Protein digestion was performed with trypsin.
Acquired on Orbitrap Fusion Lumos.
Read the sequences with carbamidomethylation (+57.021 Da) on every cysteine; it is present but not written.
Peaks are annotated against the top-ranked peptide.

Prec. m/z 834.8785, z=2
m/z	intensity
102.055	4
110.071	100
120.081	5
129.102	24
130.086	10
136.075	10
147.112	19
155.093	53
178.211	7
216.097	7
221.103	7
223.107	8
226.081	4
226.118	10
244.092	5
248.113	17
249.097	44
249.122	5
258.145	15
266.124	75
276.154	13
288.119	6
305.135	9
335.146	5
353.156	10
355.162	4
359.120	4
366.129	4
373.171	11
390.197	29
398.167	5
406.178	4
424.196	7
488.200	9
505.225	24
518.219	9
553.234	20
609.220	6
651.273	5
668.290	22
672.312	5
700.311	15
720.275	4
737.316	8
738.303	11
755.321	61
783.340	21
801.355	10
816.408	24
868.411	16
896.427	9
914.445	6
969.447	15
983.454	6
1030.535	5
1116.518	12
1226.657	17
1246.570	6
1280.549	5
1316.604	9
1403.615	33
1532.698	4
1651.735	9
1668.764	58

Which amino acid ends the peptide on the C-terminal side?
Lysine, i.e. K.

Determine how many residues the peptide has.
14 residues.

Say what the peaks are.
immonium E 102.055, immonium H 110.071, immonium F 120.081, y1-H2O 129.102, y1-NH3 130.086, immonium Y 136.075, y1 147.112, QS internal 216.097, NE-H2O internal 226.081, NE internal 244.092, b2-H2O 248.113, b2-NH3 249.097, FT internal 249.122, y2-H2O 258.145, b2 266.124, y2 276.154, SAE internal 288.119, b3-H2O 335.146, b3 353.156, DNE internal 359.120, SYD internal 366.129, y3-NH3 373.171, y3 390.197, b4-H2O 406.178, b4 424.196, y4-NH3 488.200, y4 505.225, b5 553.234, y5-NH3 651.273, y5 668.290, a6 672.312, b6 700.311, y6-H2O 737.316, y6-NH3 738.303, y6 755.321, b7-H2O 783.340, b7 801.355, y7 868.411, b8-H2O 896.427, b8 914.445, y8 969.447, b9-H2O 983.454, y9 1116.518, y11 1316.604, y12 1403.615

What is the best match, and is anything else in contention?
1. HQSAEFTISYDNEK (firm, 99%)

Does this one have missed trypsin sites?
Zero missed sites.

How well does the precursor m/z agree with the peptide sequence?
Computed m/z 834.8786, giving -0.2 ppm error.

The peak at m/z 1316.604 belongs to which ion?
m/z 1316.604 is y11: the last 11 residues (AEFTISYDNEK), charge 1+.